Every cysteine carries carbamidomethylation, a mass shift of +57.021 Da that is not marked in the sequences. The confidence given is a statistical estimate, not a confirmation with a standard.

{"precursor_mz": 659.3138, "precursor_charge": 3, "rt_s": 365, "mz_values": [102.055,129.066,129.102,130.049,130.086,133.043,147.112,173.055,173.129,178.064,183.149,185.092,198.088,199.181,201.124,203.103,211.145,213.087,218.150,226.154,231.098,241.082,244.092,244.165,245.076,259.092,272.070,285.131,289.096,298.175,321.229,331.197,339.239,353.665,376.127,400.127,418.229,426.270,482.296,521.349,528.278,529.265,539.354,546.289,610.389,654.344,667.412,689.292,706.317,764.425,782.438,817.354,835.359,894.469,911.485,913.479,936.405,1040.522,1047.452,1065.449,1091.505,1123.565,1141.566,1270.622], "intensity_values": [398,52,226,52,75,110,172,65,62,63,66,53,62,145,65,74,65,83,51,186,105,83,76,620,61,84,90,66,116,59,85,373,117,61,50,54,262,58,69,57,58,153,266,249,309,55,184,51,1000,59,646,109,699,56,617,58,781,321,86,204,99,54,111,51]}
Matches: {"KPLSLAGDEETECQSSPK": "99%"}
Molecular formula: C81H134N22O33S | Calculated mass: 1974.9204 Da | Matched intensity: 91% | Cleavages seen: 16 of 17 | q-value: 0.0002 | Order taken from the database: K1-P2
Fragment matches: 102.06 Imm-E | 129.07 internal AG | 129.10 y1-H2O | 130.09 y1-NH3 | 133.04 Imm-C(cam) | 147.11 y1 | 173.06 internal GD | 173.13 internal LS-CO | 183.15 internal PL-CO | 185.09 internal SP | 201.12 internal LS | 203.10 internal ET-CO | 211.15 internal PL | 213.09 internal ET-H2O | 226.15 b2 | 231.10 internal ET | 241.08 internal EE-H2O | 244.09 internal AGD | 244.17 y2 | 245.08 internal DE | 259.09 internal EE | 289.10 internal CQ | 298.18 internal PLS | 321.23 b3-H2O | 331.20 y3 | 339.24 b3 | 353.67 y6++ | 376.13 internal CQS | 418.23 y4 | 426.27 b4 | 482.30 internal PLSLA | 521.35 b5-H2O | 528.28 y5-H2O | 529.27 y5-NH3 | 539.35 b5 | 546.29 y5 | 610.39 b6 | 667.41 b7 | 689.29 y6-NH3 | 706.32 y6 | 764.43 b8-H2O | 782.44 b8 | 817.35 y7-H2O | 835.36 y7 | 911.49 b9 | 936.41 y8 | 1040.52 b10 | 1065.45 y9 | 1123.57 b11-H2O | 1141.57 b11 | 1270.62 b12

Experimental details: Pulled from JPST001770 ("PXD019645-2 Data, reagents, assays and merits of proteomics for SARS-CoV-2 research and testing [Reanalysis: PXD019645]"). Proteolysis was carried out with trypsin. Instrument | Orbitrap Fusion Lumos.